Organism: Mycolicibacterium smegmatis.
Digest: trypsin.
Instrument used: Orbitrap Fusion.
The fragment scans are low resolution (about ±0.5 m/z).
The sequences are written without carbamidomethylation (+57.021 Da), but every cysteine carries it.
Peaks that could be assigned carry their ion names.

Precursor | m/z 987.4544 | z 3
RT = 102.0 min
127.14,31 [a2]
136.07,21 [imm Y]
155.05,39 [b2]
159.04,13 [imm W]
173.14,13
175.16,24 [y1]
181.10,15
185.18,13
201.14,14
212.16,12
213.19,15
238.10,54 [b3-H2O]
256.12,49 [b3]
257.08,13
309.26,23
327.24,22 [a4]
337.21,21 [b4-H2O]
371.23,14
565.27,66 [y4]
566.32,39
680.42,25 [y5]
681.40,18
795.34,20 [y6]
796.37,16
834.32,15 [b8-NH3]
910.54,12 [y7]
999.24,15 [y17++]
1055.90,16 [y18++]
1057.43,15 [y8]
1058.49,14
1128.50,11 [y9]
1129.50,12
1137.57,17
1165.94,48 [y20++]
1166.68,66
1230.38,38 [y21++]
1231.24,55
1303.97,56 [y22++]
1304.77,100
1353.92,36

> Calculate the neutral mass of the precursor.
2959.341 Da = 3 × (m/z − 1.00728).

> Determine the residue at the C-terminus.
R, arginine.

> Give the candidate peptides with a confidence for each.
#1 GPTVFEGYLNRPEATAEAFDDDGWFR [very strong, 99%]